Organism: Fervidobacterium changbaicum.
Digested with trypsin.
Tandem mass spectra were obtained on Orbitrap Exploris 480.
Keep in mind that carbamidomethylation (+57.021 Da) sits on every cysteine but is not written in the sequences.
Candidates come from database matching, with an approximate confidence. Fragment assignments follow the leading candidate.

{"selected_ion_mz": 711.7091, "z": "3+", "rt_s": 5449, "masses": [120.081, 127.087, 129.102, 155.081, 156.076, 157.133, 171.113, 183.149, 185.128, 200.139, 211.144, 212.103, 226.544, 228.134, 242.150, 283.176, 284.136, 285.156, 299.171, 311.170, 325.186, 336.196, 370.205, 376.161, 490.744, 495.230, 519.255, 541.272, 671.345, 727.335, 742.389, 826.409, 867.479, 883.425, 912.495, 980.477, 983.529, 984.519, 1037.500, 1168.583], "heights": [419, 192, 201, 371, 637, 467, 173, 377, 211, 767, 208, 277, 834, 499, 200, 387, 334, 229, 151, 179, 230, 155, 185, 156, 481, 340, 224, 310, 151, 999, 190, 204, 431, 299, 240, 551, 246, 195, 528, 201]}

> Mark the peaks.
internal GP-CO 127.087, internal GP 155.081, y1 156.076, a2 157.133, internal IG 171.113, b2 185.128, internal GPG 212.103, internal GIG 228.134, b3 242.150, y3 284.136, internal IGAG 299.171, internal GPGV 311.170, internal IGPG 325.186, b5 370.205, y11 2+ 490.744, y12 2+ 519.255, y6 541.272, y8 727.335, b9 742.389, y9 826.409, y10 883.425, b11 912.495, y11 980.477, b12 983.529, y12 1037.500

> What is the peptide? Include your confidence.
AIGAGLAMGIGAIGPGVGEGSIGAH
Confidence in the match: 99%

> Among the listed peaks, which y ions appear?
y1, y3, y6, y8, y9, y10, y11 and y12.